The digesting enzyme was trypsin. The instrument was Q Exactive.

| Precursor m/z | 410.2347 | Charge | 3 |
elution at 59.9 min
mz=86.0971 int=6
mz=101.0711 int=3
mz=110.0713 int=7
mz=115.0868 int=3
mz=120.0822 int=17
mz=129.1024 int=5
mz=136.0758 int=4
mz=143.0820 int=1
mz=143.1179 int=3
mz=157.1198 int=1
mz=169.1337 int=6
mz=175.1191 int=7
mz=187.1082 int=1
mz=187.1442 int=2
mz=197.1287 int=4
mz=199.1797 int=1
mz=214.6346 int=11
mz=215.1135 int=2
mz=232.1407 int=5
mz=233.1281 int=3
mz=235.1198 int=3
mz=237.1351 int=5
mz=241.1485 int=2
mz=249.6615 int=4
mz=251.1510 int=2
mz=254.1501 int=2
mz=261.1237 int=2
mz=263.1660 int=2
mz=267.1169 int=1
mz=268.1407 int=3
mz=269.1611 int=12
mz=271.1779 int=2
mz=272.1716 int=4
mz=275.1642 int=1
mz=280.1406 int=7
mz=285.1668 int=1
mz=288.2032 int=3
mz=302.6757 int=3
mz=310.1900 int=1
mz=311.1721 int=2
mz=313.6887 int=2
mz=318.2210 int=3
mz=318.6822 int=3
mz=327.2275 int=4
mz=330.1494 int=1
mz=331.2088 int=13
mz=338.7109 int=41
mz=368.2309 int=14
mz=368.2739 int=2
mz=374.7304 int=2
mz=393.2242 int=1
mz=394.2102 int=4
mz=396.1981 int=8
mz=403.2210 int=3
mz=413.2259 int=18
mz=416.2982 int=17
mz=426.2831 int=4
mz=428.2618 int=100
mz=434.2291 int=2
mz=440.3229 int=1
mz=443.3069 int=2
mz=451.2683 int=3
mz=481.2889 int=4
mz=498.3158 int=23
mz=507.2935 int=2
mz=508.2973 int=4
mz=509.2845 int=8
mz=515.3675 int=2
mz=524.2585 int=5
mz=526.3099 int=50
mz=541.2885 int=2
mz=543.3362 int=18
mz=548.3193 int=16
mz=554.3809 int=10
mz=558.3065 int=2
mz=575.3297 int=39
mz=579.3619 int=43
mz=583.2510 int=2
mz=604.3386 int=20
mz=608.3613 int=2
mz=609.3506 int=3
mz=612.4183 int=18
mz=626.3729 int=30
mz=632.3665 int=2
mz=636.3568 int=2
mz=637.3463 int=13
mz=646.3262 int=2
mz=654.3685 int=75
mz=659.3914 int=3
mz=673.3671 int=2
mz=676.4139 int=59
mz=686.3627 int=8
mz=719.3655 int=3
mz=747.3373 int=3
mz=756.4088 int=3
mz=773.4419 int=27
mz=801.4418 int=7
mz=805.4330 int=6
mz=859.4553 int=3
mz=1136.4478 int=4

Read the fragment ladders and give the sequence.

The precursor ion (m/z 410.2347, charge 3+) has a neutral mass of 1227.682 Da.

y ladder, starting at 19.018 for water plus a proton, read from the C-terminus:
y1 175.1191: +156.1013 = R
y2 232.1407: +57.0216 = G
y3 331.2088: +99.0681 = V
y4 428.2618: +97.0530 = P
y5 575.3297: +147.0679 = F
Whole peptide (MH+) minus the last y ion: 653.36 = a gap, left open

b ladder, starting at 1.007 for a proton, read from the N-terminus:
b2 285.1668: +284.1595 = a gap consistent with Q + R
b ion 413.2259: +128.0591 = a gap consistent with Q, or A + G
b ion 526.3099: +113.0840 = L/I
b ion 654.3685: +128.0586 = Q
b ion 801.4418: +147.0733 = F

The steps fix [284.1595][128.0591]LQFPVGR, where a mass stands for residues that they leave open. L = Leu or Ile.

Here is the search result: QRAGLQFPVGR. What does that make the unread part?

284.1595 Da is QR, whose residues add up to 284.160.
128.0591 Da is AG, whose residues add up to 128.059.
Whole peptide: calculated 1227.684 Da, measured 1227.682.

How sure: 99%
Fragment assignments: imm L/I (86.0971) | a1 (101.0711) | imm F (120.0822) | PV-CO internal (169.1337) | y1 (175.1191) | PV internal (197.1287) | y4^2+ (214.6346) | y2-NH3 (215.1135) | y2 (232.1407) | PVG internal (254.1501) | b2-NH3 (268.1407) | b2 (285.1668) | b6-H2O^2+ (318.6822) | y3 (331.2088) | b4-NH3 (396.1981) | b4 (413.2259) | y4 (428.2618) | a5 (498.3158) | b5-H2O (508.2973) | b5-NH3 (509.2845) | b5 (526.3099) | y5-NH3 (558.3065) | y5 (575.3297) | a6 (626.3729) | b6-H2O (636.3568) | b6-NH3 (637.3463) | b6 (654.3685) | y6-NH3 (686.3627) | a7 (773.4419) | b7 (801.4418)